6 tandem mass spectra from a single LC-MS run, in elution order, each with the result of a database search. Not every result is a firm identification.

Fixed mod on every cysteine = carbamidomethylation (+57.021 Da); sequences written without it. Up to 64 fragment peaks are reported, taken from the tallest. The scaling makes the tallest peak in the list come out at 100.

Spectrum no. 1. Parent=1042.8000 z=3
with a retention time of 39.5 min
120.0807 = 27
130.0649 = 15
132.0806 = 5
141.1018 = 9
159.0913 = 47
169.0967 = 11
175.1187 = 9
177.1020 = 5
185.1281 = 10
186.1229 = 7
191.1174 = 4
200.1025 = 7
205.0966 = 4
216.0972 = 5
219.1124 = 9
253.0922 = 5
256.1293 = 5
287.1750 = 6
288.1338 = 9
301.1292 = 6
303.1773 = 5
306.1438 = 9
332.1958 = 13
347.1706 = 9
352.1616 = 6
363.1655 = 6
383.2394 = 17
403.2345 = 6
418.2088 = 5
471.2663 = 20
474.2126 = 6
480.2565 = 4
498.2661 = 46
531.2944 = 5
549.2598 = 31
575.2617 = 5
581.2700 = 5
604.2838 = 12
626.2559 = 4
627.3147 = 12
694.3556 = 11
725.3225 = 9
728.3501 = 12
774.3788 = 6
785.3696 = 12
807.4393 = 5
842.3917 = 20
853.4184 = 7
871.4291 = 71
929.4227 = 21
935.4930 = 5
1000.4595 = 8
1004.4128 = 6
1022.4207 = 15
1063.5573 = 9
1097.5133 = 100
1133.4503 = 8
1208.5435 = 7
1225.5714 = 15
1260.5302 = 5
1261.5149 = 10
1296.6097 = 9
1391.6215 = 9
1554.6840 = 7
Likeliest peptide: GFTWTTGDQDTAFTNWAQPASGGPCPAQR picked at isotope +1
Posterior probability: 90%
Other candidates: none
Fragment ions:
120.0807 = 27 immonium F
130.0649 = 15 unassigned
132.0806 = 5 unassigned
141.1018 = 9 int PA-CO
159.0913 = 47 immonium W
169.0967 = 11 int PA
175.1187 = 9 y1
177.1020 = 5 a2
185.1281 = 10 unassigned
186.1229 = 7 unassigned
191.1174 = 4 int AF-CO
200.1025 = 7 int AQ
205.0966 = 4 b2
216.0972 = 5 int TN
219.1124 = 9 int AF
253.0922 = 5 unassigned
256.1293 = 5 int PAS
287.1750 = 6 unassigned
288.1338 = 9 b3-H2O
301.1292 = 6 int NW
303.1773 = 5 y2
306.1438 = 9 b3
332.1958 = 13 unassigned
347.1706 = 9 unassigned
352.1616 = 6 unassigned
363.1655 = 6 int FTN
383.2394 = 17 unassigned
403.2345 = 6 unassigned
418.2088 = 5 unassigned
471.2663 = 20 y4
474.2126 = 6 b4-H2O
480.2565 = 4 unassigned
498.2661 = 46 unassigned
531.2944 = 5 unassigned
549.2598 = 31 y11^2+
575.2617 = 5 b5-H2O
581.2700 = 5 unassigned
604.2838 = 12 y12-H2O^2+
626.2559 = 4 unassigned
627.3147 = 12 unassigned
694.3556 = 11 unassigned
725.3225 = 9 unassigned
728.3501 = 12 y6
774.3788 = 6 unassigned
785.3696 = 12 y7
807.4393 = 5 unassigned
842.3917 = 20 y8
853.4184 = 7 unassigned
871.4291 = 71 unassigned
929.4227 = 21 y9
935.4930 = 5 unassigned
1000.4595 = 8 y10
1004.4128 = 6 unassigned
1022.4207 = 15 unassigned
1063.5573 = 9 unassigned
1097.5133 = 100 y11
1133.4503 = 8 unassigned
1208.5435 = 7 y12-NH3
1225.5714 = 15 y12
1260.5302 = 5 unassigned
1261.5149 = 10 unassigned
1296.6097 = 9 y13
1391.6215 = 9 unassigned
1554.6840 = 7 unassigned

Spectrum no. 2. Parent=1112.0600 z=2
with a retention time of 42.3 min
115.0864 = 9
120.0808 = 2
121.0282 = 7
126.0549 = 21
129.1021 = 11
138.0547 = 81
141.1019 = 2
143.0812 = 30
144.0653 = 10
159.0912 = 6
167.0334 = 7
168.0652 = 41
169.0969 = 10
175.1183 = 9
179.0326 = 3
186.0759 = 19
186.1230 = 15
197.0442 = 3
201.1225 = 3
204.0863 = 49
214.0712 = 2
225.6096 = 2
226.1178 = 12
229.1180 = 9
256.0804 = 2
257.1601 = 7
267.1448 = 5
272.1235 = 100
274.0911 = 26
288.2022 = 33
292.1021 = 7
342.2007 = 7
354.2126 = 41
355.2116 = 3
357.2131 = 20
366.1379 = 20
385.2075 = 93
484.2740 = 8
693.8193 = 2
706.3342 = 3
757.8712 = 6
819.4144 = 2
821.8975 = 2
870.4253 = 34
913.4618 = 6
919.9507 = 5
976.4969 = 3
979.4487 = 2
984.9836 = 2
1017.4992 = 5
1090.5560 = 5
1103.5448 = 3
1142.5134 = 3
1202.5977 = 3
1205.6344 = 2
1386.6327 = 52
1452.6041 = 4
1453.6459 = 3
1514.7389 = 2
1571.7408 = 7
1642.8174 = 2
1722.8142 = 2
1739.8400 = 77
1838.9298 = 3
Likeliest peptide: (+43.01)-VELVPAGKPFYCLSSEDLR
Posterior probability: 99%
Other candidates: none
Fragment ions:
115.0864 = 9 a1
120.0808 = 2 immonium F
121.0282 = 7 unassigned
126.0549 = 21 unassigned
129.1021 = 11 unassigned
138.0547 = 81 unassigned
141.1019 = 2 int PA-CO
143.0812 = 30 b1
144.0653 = 10 unassigned
159.0912 = 6 unassigned
167.0334 = 7 unassigned
168.0652 = 41 unassigned
169.0969 = 10 int PA
175.1183 = 9 y1
179.0326 = 3 unassigned
186.0759 = 19 unassigned
186.1230 = 15 int GK
197.0442 = 3 unassigned
201.1225 = 3 int LS
204.0863 = 49 unassigned
214.0712 = 2 unassigned
225.6096 = 2 unassigned
226.1178 = 12 int PAG
229.1180 = 9 int DL
256.0804 = 2 unassigned
257.1601 = 7 int AGK
267.1448 = 5 unassigned
272.1235 = 100 b2
274.0911 = 26 unassigned
288.2022 = 33 y2
292.1021 = 7 unassigned
342.2007 = 7 int ELV
354.2126 = 41 int PAGK
355.2116 = 3 unassigned
357.2131 = 20 a3
366.1379 = 20 unassigned
385.2075 = 93 b3
484.2740 = 8 b4
693.8193 = 2 y11^2+
706.3342 = 3 y6
757.8712 = 6 y12^2+
819.4144 = 2 y7
821.8975 = 2 y14^2+
870.4253 = 34 y15^2+
913.4618 = 6 unassigned
919.9507 = 5 y16^2+
976.4969 = 3 y17^2+
979.4487 = 2 y8
984.9836 = 2 unassigned
1017.4992 = 5 unassigned
1090.5560 = 5 unassigned
1103.5448 = 3 prec-NH3^2+
1142.5134 = 3 y9
1202.5977 = 3 unassigned
1205.6344 = 2 unassigned
1386.6327 = 52 y11
1452.6041 = 4 unassigned
1453.6459 = 3 unassigned
1514.7389 = 2 y12
1571.7408 = 7 y13
1642.8174 = 2 unassigned
1722.8142 = 2 y15-NH3
1739.8400 = 77 y15
1838.9298 = 3 unassigned

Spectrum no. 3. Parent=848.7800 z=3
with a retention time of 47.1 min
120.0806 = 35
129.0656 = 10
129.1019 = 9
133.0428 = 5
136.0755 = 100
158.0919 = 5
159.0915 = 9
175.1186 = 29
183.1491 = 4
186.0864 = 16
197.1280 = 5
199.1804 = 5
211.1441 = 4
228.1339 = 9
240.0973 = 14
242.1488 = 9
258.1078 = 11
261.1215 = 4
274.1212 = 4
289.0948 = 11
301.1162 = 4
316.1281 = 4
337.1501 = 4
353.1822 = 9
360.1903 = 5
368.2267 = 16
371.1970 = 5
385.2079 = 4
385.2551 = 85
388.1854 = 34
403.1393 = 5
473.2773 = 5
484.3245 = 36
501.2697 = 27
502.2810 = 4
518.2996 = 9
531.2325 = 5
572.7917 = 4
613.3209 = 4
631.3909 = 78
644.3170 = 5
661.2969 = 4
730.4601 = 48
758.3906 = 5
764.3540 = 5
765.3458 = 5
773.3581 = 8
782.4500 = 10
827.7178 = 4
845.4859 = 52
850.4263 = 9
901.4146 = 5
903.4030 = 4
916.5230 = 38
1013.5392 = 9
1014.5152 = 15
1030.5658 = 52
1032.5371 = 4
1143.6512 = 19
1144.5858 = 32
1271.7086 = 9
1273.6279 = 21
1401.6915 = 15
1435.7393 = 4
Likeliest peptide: (-17.03)-QLYLCQNKIEQLNADVFVPLR
Posterior probability: 99%
Other candidates: none
Fragment ions:
120.0806 = 35 immonium F
129.0656 = 10 unassigned
129.1019 = 9 unassigned
133.0428 = 5 immonium C(cam)
136.0755 = 100 immonium Y
158.0919 = 5 y1-NH3
159.0915 = 9 unassigned
175.1186 = 29 y1
183.1491 = 4 int PL-CO
186.0864 = 16 int NA
197.1280 = 5 a2
199.1804 = 5 unassigned
211.1441 = 4 int PL
228.1339 = 9 int LN
240.0973 = 14 int EQ-H2O
242.1488 = 9 int QL
258.1078 = 11 int EQ
261.1215 = 4 unassigned
274.1212 = 4 int LC
289.0948 = 11 int CQ
301.1162 = 4 int NAD
316.1281 = 4 unassigned
337.1501 = 4 unassigned
353.1822 = 9 unassigned
360.1903 = 5 a3
368.2267 = 16 y3-NH3
371.1970 = 5 unassigned
385.2079 = 4 unassigned
385.2551 = 85 y3
388.1854 = 34 b3
403.1393 = 5 int CQN
473.2773 = 5 a4
484.3245 = 36 y4
501.2697 = 27 b4
502.2810 = 4 unassigned
518.2996 = 9 unassigned
531.2325 = 5 int CQNK
572.7917 = 4 b9^2+
613.3209 = 4 unassigned
631.3909 = 78 y5
644.3170 = 5 unassigned
661.2969 = 4 b5
730.4601 = 48 y6
758.3906 = 5 unassigned
764.3540 = 5 unassigned
765.3458 = 5 unassigned
773.3581 = 8 unassigned
782.4500 = 10 unassigned
827.7178 = 4 unassigned
845.4859 = 52 y7
850.4263 = 9 b14^2+
901.4146 = 5 unassigned
903.4030 = 4 b7
916.5230 = 38 y8
1013.5392 = 9 y9-NH3
1014.5152 = 15 unassigned
1030.5658 = 52 y9
1032.5371 = 4 unassigned
1143.6512 = 19 y10
1144.5858 = 32 b9
1271.7086 = 9 y11
1273.6279 = 21 b10
1401.6915 = 15 b11
1435.7393 = 4 unassigned

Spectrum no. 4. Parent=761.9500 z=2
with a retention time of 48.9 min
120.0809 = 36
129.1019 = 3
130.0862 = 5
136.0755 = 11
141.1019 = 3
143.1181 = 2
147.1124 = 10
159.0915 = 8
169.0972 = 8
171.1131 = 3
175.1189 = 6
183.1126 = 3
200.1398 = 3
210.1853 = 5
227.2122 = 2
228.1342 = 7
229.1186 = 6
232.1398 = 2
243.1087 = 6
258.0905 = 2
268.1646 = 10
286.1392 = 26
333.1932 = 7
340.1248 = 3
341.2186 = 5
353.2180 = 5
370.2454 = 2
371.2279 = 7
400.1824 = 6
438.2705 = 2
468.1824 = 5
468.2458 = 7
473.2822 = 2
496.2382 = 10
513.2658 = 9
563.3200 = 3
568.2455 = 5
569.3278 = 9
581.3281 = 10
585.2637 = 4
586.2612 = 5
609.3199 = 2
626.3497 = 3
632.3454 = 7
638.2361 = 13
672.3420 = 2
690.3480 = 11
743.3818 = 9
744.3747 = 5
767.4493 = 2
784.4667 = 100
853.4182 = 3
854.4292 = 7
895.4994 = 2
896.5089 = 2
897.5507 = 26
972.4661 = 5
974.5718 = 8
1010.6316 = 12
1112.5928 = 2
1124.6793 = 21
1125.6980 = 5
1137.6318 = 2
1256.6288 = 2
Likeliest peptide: IDGLNLLPTLLQGR
Posterior probability: 99%
Other candidates: none
Fragment ions:
120.0809 = 36 unassigned
129.1019 = 3 unassigned
130.0862 = 5 unassigned
136.0755 = 11 unassigned
141.1019 = 3 unassigned
143.1181 = 2 int GL-CO
147.1124 = 10 unassigned
159.0915 = 8 unassigned
169.0972 = 8 unassigned
171.1131 = 3 int GL
175.1189 = 6 y1
183.1126 = 3 unassigned
200.1398 = 3 int LN-CO
210.1853 = 5 unassigned
227.2122 = 2 unassigned
228.1342 = 7 int LN
229.1186 = 6 b2
232.1398 = 2 y2
243.1087 = 6 unassigned
258.0905 = 2 unassigned
268.1646 = 10 unassigned
286.1392 = 26 b3
333.1932 = 7 unassigned
340.1248 = 3 unassigned
341.2186 = 5 int LNL
353.2180 = 5 unassigned
370.2454 = 2 unassigned
371.2279 = 7 unassigned
400.1824 = 6 int DGLN
438.2705 = 2 int NLLP
468.1824 = 5 unassigned
468.2458 = 7 unassigned
473.2822 = 2 y4
496.2382 = 10 b5-NH3
513.2658 = 9 b5
563.3200 = 3 unassigned
568.2455 = 5 unassigned
569.3278 = 9 unassigned
581.3281 = 10 unassigned
585.2637 = 4 unassigned
586.2612 = 5 unassigned
609.3199 = 2 b6-NH3
626.3497 = 3 b6
632.3454 = 7 unassigned
638.2361 = 13 unassigned
672.3420 = 2 unassigned
690.3480 = 11 unassigned
743.3818 = 9 unassigned
744.3747 = 5 unassigned
767.4493 = 2 unassigned
784.4667 = 100 y7
853.4182 = 3 unassigned
854.4292 = 7 unassigned
895.4994 = 2 unassigned
896.5089 = 2 unassigned
897.5507 = 26 y8
972.4661 = 5 unassigned
974.5718 = 8 unassigned
1010.6316 = 12 y9
1112.5928 = 2 unassigned
1124.6793 = 21 y10
1125.6980 = 5 unassigned
1137.6318 = 2 unassigned
1256.6288 = 2 unassigned

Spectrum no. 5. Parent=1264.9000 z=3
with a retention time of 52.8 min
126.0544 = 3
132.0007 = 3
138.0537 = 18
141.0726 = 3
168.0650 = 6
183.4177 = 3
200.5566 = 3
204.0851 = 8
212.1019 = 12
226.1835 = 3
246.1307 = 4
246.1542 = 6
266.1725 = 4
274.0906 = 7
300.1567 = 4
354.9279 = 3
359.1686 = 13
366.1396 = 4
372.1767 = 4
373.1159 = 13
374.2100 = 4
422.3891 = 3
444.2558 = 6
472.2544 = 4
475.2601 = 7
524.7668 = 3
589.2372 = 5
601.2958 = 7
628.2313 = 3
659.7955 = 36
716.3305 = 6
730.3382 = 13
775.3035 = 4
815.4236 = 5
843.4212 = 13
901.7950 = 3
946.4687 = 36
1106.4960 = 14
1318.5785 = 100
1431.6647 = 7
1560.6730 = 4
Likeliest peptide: TQCQAWEELEDQLPN(+0.98)FLEELPDCPCTLTQAR
Posterior probability: 50%
Other candidates: TQCQAWEELEDQ(+0.98)LPNFLEELPDCPCTLTQAR, probability 35%; TQCQAWEELEDQLPNFLEELPDCPCTLTQAR picked at isotope +1, probability 5%
Fragment ions for the first candidate:
126.0544 = 3 unassigned
132.0007 = 3 unassigned
138.0537 = 18 unassigned
141.0726 = 3 unassigned
168.0650 = 6 unassigned
183.4177 = 3 unassigned
200.5566 = 3 unassigned
204.0851 = 8 unassigned
212.1019 = 12 b2-H2O
226.1835 = 3 unassigned
246.1307 = 4 unassigned
246.1542 = 6 y2
266.1725 = 4 unassigned
274.0906 = 7 unassigned
300.1567 = 4 unassigned
354.9279 = 3 unassigned
359.1686 = 13 unassigned
366.1396 = 4 unassigned
372.1767 = 4 int EEL
373.1159 = 13 b3-NH3
374.2100 = 4 y3
422.3891 = 3 unassigned
444.2558 = 6 unassigned
472.2544 = 4 unassigned
475.2601 = 7 y4
524.7668 = 3 unassigned
589.2372 = 5 b5
601.2958 = 7 unassigned
628.2313 = 3 unassigned
659.7955 = 36 y11^2+
716.3305 = 6 y12^2+
730.3382 = 13 unassigned
775.3035 = 4 b6
815.4236 = 5 unassigned
843.4212 = 13 unassigned
901.7950 = 3 unassigned
946.4687 = 36 y8
1106.4960 = 14 y9
1318.5785 = 100 y11
1431.6647 = 7 y12
1560.6730 = 4 unassigned

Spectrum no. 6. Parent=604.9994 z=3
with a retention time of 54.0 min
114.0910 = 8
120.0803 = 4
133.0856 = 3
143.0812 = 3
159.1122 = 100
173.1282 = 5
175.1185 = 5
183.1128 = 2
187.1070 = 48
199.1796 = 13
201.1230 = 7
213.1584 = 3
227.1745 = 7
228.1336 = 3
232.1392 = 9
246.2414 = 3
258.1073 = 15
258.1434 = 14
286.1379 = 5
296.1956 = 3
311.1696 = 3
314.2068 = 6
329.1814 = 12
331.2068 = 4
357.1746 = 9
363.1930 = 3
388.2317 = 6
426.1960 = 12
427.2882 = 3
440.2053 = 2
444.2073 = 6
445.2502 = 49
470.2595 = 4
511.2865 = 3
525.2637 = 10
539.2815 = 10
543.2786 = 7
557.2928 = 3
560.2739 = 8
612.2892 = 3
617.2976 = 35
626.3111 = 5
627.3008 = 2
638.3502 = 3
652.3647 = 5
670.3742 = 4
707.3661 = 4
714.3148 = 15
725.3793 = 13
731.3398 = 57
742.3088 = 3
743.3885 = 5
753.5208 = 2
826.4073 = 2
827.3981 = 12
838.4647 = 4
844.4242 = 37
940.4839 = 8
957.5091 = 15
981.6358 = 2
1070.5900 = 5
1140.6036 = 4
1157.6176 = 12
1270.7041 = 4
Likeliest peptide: SVAADVISLLLNGDGGVGR
Posterior probability: 99%
Other candidates: none
Fragment ions:
114.0910 = 8 unassigned
120.0803 = 4 unassigned
133.0856 = 3 unassigned
143.0812 = 3 int AA
159.1122 = 100 a2
173.1282 = 5 int IS-CO
175.1185 = 5 y1
183.1128 = 2 int IS-H2O
187.1070 = 48 b2
199.1796 = 13 int LL-CO
201.1230 = 7 int IS
213.1584 = 3 int VI
227.1745 = 7 int LL
228.1336 = 3 int LN
232.1392 = 9 y2
246.2414 = 3 unassigned
258.1073 = 15 int AAD
258.1434 = 14 b3
286.1379 = 5 int ADV
296.1956 = 3 int ISL-H2O
311.1696 = 3 b4-H2O
314.2068 = 6 int ISL
329.1814 = 12 b4
331.2068 = 4 y3
357.1746 = 9 int VAAD
363.1930 = 3 unassigned
388.2317 = 6 y4
426.1960 = 12 b5-H2O
427.2882 = 3 int ISLL
440.2053 = 2 unassigned
444.2073 = 6 b5
445.2502 = 49 y5
470.2595 = 4 unassigned
511.2865 = 3 unassigned
525.2637 = 10 b6-H2O
539.2815 = 10 unassigned
543.2786 = 7 b6
557.2928 = 3 unassigned
560.2739 = 8 y6
612.2892 = 3 unassigned
617.2976 = 35 y7
626.3111 = 5 unassigned
627.3008 = 2 unassigned
638.3502 = 3 b7-H2O
652.3647 = 5 unassigned
670.3742 = 4 unassigned
707.3661 = 4 unassigned
714.3148 = 15 y8-NH3
725.3793 = 13 b8-H2O
731.3398 = 57 y8
742.3088 = 3 unassigned
743.3885 = 5 b8
753.5208 = 2 unassigned
826.4073 = 2 y9-H2O
827.3981 = 12 y9-NH3
838.4647 = 4 b9-H2O
844.4242 = 37 y9
940.4839 = 8 y10-NH3
957.5091 = 15 y10
981.6358 = 2 unassigned
1070.5900 = 5 y11
1140.6036 = 4 y12-NH3
1157.6176 = 12 y12
1270.7041 = 4 y13

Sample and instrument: Organism(s): Homo sapiens. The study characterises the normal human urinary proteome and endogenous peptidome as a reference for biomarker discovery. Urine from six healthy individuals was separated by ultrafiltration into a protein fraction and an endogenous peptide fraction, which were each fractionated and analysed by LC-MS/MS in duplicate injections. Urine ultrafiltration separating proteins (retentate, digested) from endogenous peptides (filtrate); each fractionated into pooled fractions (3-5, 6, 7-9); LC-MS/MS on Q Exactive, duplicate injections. Recorded for this sample: material: urine; clinical group: healthy; extract: protein fraction (ultrafiltration retentate, digested); fraction: fraction 3-5; method: LC-MS/MS, Q Exactive. Fragmentation used: HCD.